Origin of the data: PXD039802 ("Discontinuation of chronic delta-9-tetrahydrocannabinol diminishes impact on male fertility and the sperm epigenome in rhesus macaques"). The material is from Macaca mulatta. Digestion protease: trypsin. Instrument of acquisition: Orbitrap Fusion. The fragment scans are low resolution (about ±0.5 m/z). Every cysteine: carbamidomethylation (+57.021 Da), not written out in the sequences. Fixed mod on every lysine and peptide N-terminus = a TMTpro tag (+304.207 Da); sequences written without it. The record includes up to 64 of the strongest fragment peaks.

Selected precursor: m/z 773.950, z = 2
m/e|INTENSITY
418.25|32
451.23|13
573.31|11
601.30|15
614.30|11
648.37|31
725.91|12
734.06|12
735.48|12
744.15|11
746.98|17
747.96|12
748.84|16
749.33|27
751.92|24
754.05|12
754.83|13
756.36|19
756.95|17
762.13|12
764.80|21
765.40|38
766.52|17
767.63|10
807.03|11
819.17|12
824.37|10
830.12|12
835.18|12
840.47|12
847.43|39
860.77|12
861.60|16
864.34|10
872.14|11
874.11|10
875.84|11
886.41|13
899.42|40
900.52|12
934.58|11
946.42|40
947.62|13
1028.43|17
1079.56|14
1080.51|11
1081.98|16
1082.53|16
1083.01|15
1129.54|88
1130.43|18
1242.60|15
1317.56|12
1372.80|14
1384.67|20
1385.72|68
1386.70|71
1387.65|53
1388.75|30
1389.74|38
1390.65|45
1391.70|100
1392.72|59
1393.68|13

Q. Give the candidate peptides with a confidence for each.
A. LTEQAVQAINR
Estimated confidence: high, 99%

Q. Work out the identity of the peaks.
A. b1 418.25, y5 601.30, b3 648.37, prec-H2O++ 764.80, b5 847.43, y8 899.42, y8 iso1 900.52, b6 946.42, b6 iso1 947.62, y9 1028.43, y10 1129.54, y10 iso1 1130.43, b10 1372.80

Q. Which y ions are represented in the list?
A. y5, y8, y9 and y10.